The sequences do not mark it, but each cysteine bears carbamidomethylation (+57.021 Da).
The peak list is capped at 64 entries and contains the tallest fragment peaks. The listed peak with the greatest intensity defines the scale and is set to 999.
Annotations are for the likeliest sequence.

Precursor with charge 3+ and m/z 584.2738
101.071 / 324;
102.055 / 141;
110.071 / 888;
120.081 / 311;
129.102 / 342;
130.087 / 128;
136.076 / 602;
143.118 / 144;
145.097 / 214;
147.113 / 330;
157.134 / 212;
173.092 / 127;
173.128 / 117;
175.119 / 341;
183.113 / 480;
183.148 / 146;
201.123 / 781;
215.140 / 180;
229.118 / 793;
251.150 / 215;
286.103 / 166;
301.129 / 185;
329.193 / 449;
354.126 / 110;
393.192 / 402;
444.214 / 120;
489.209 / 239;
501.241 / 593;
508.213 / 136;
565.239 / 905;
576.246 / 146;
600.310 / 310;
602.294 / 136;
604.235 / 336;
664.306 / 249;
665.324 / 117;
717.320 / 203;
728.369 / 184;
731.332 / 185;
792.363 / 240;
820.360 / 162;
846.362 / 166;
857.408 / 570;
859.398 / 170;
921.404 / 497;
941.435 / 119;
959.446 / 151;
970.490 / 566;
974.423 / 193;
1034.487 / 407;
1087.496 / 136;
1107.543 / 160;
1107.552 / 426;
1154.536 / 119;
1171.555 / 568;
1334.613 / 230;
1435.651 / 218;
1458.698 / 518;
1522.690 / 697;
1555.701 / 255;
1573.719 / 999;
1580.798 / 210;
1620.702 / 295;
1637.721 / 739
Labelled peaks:
y1+ +R: 175.12
y3+ +AM(ox): 393.19
y4+ +D: 508.21
y5+ +G: 565.24
y6+ +V: 664.31
y7+ +Q: 792.36
y8+ +E: 921.40
y9+ +L: 1034.49
y10+ +H: 1171.56
y11+ +Y: 1334.61
y12+ +T: 1435.65
y13+ +S: 1522.69
y14+ +D: 1637.72
b2+ +ID: 229.12
b6+: 717.32
b8+ +LE: 959.45
b9+ +Q: 1087.50
y3-CH4SO+: 329.19
y5-CH4SO+: 501.24
y6-CH4SO+: 600.31
y7-CH4SO+: 728.37
y8-CH4SO+: 857.41
y9-CH4SO+: 970.49
y10-CH4SO+: 1107.55
y10-NH3+: 1154.54
y13-CH4SO+: 1458.70
y14-CH4SO+: 1573.72
y14-NH3+: 1620.70
b8-H2O+: 941.44
a2+: 201.12
internal HL: 251.15
internal YH: 301.13
internal STYH: 489.21
imm. Q: 101.07
imm. E: 102.06
imm. H: 110.07
imm. Y: 136.08
Peptide candidates:
  IDSTYHLEQVGDAM(ox)R: 0.99
Modified residues: oxidation on M14 | Theoretical neutral mass: 1749.7992 Da | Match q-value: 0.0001 | Species: Danio rerio | Order not fixed by the main ion series: A13-M14

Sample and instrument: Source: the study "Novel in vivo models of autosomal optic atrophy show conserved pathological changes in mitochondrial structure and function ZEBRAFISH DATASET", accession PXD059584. Organism: Danio rerio. Conditions of this sample: material: larval heads. Protease used: trypsin. Acquisition was done on Q Exactive. Note that fragments of known charge are reported as if singly charged.